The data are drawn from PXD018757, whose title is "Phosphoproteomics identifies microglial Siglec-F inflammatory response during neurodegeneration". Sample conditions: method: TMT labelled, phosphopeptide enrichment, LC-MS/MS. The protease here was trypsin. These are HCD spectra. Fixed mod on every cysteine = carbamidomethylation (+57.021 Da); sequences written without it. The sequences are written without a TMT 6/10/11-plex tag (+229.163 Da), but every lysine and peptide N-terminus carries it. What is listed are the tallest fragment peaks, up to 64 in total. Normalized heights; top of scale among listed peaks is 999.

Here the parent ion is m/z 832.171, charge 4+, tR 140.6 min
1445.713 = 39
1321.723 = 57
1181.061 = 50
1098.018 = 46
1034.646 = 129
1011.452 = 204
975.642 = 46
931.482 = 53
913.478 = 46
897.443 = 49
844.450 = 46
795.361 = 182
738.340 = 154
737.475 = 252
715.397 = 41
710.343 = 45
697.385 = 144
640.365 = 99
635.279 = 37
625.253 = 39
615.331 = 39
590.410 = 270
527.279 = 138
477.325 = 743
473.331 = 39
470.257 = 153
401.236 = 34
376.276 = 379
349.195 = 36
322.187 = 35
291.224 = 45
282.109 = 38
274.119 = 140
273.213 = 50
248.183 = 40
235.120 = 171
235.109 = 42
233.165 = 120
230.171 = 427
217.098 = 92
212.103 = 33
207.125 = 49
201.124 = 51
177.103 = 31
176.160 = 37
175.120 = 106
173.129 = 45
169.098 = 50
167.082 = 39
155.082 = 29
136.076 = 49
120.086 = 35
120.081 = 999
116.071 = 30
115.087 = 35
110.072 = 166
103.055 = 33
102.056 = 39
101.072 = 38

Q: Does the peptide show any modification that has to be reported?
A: Yes, this peptide carries phosphorylation on S3.

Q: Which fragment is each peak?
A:
| m/z | ion |
|---|---|
| 376.276 | y1 |
| 477.325 | y2 |
| 590.410 | y3 |
| 737.475 | y4 |
| 1034.646 | y7 |
| 1321.723 | y10 |
| 401.236 | b2 |
| 625.253 | b4 |
| 738.340 | b5 |
| 795.361 | b6 |
| 470.257 | b3-H3PO4 |
| 527.279 | b4-H3PO4 |
| 640.365 | b5-H3PO4 |
| 697.385 | b6-H3PO4 |
| 931.482 | b8-H3PO4 |
| 1011.452 | b8-H2O |
| 1445.713 | b14-H3PO4 |
| 897.443 | b17-H3PO4²⁺ |
| 710.343 | a5 |
| 173.129 | internal SI-CO |
| 201.124 | internal SI |
| 207.125 | internal PH-CO |
| 212.103 | internal NP |
| 217.098 | internal FS-H2O |
| 235.109 | internal FS |
| 235.120 | internal PH |
| 635.279 | internal PHIGDD |
| 110.072 | imm(H) |
| 120.081 | imm(F) |
| 230.171 | tag ion |

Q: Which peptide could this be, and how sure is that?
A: GNS[+79.9663]GLGFSIAGGTDNPHIGDDPSIFITK (almost certain, 99%)

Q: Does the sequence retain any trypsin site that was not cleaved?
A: No missed sites.

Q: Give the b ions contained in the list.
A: b2, b4, b5 and b6.